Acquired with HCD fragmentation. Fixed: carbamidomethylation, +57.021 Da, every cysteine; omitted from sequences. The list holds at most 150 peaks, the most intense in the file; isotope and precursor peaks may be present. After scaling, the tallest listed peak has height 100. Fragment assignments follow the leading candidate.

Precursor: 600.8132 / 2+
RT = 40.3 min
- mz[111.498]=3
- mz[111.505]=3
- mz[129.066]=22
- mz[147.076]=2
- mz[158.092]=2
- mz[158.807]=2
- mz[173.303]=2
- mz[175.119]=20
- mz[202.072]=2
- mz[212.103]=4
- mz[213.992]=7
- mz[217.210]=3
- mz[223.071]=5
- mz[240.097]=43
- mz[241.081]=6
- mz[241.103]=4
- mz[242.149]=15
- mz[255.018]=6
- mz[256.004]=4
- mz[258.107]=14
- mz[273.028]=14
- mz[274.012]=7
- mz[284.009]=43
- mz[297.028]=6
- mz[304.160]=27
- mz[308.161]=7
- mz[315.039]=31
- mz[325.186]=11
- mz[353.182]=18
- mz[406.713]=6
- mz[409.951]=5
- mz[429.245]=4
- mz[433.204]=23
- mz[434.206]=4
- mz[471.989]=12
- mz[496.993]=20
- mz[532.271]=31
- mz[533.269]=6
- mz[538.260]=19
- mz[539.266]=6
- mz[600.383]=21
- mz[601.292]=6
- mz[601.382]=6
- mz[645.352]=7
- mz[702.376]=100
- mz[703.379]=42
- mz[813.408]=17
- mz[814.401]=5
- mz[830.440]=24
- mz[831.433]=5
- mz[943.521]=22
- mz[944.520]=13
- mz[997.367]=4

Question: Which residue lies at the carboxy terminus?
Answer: The residue is arginine (R).

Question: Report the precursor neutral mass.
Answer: From (m/z − 1.00728) × 2 we get 1199.612 Da.

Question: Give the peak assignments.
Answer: 158.092: y1-17; 175.119: y1; 240.097: b2-18; 241.081: b2-17; 241.103: b2-18 13C; 242.149: internal QL; 258.107: b2; 304.160: y2; 353.182: b3-18; 406.713: y7-18^2; 433.204: y3; 434.206: y3 13C; 532.271: y4; 538.260: b5-18; 539.266: b5-18 13C; 645.352: y5; 702.376: y6; 703.379: y6 13C; 813.408: y7-17; 830.440: y7; 943.521: y8; 944.520: y8 13C

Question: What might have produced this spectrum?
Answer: EQLQGLVEER
Est. probability: 99%
Other contenders: none in contention

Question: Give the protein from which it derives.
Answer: Cilia- and flagella-associated protein 119 (CFAP119, A1A4V9), residues 291 to 300.